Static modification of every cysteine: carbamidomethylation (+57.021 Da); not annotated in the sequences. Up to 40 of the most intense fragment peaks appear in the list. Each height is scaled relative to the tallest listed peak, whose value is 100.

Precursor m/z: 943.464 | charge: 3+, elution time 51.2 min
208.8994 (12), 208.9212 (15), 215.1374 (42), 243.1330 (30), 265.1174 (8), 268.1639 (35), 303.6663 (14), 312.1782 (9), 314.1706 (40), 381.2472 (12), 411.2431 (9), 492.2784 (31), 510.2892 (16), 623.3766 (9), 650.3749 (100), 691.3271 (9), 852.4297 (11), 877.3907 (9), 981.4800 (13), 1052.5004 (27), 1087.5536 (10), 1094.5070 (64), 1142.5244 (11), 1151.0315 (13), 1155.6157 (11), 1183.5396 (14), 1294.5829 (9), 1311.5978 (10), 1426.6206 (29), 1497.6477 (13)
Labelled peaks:
| m/z | ion |
|---|---|
| 312.1782 | y2 +HR |
| 411.2431 | y3 +V |
| 650.3749 | y6 +PAA |
| 852.4297 | y8 +SD |
| 981.4800 | y9 +E |
| 1052.5004 | y10 +A |
| 1183.5396 | y11 +M |
| 1311.5978 | y12 +Q |
| 1426.6206 | y13 +D |
| 1497.6477 | y14 +A |
| 1094.5070 | y20 2+ |
| 1151.0315 | y21 2+ +L |
| 243.1330 | b2 +EL |
| 314.1706 | b3 +A |
| 1294.5829 | y12-NH3 |
| 1142.5244 | y21-NH3 2+ |
| 510.2892 | b5-H2O |
| 623.3766 | b6-H2O |
| 215.1374 | a2 |
| 265.1174 | int TY |
| 691.3271 | int PSETYL |
Putative peptide: ELALTLPSETYLADQMAESDPAAVHR (prob. 99%)
Molecular formula: C122H194N32O43S
Theoretical neutral mass: 2827.3698 Da
Matched intensity: 77%
Cleavages seen: 14 of 25

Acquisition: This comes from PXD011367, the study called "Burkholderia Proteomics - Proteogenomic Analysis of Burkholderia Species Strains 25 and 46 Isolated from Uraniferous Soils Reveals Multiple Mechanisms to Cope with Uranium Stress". The sample was prepared from Burkholderia sp. H5.7(2011). Sample conditions: strain: SRS-46; genome: SAMN08567954; material: cells; treatment: uranyl nitrate; dose: 1000 µM uranium; time: 1 day; medium: 4 M medium with 0.04% yeast extract. Protease for the digest: trypsin. MS/MS acquired on Q Exactive.